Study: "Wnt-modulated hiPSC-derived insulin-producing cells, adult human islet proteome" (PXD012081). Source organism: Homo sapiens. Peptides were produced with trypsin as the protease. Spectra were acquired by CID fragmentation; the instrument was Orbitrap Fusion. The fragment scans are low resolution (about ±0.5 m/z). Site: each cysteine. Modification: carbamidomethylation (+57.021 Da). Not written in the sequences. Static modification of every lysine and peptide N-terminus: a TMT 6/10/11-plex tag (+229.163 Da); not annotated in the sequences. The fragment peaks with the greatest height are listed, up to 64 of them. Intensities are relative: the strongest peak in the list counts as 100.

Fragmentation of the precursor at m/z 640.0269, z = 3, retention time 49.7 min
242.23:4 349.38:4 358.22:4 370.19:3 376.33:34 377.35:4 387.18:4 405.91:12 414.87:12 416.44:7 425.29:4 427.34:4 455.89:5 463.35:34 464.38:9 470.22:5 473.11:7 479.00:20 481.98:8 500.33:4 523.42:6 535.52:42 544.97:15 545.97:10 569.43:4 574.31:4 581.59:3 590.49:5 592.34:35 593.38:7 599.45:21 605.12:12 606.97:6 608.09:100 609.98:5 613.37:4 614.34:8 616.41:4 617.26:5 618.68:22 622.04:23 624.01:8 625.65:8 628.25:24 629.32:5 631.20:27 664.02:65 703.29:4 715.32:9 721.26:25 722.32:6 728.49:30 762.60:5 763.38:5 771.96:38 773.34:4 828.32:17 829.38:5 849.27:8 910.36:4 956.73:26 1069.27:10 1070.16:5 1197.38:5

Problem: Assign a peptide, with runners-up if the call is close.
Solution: QQQTLQLQEESK
Conf.: 99%
Close rivals: none in contention

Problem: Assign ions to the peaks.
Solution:
y1 +K: 376.33
y2 +S: 463.35
y3 +E: 592.34
y4 +E: 721.26
y5 +Q: 849.27
y5 2+: 425.29
y6 2+ +L: 481.98
b3 +QQQ: 614.34
b4 +T: 715.32
b5 +L: 828.32
b5 2+: 414.87
b6 +Q: 956.73
b6 2+: 479.00
b7 2+ +L: 535.52
b8 2+ +Q: 599.45
b9 2+ +E: 664.02
b10 2+ +E: 728.49
b11 2+ +S: 771.96
y3-H2O: 574.31
y4-H2O: 703.29
y1 isotope: 377.35
y2 isotope: 464.38
y3 isotope: 593.38
y4 isotope: 722.32
b5 isotope: 829.38

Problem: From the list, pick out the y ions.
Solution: y1, y2, y3, y4, y5 and y6.

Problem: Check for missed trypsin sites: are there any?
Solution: None were missed.

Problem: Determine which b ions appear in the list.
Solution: b3, b4, b5, b6, b7, b8, b9, b10 and b11.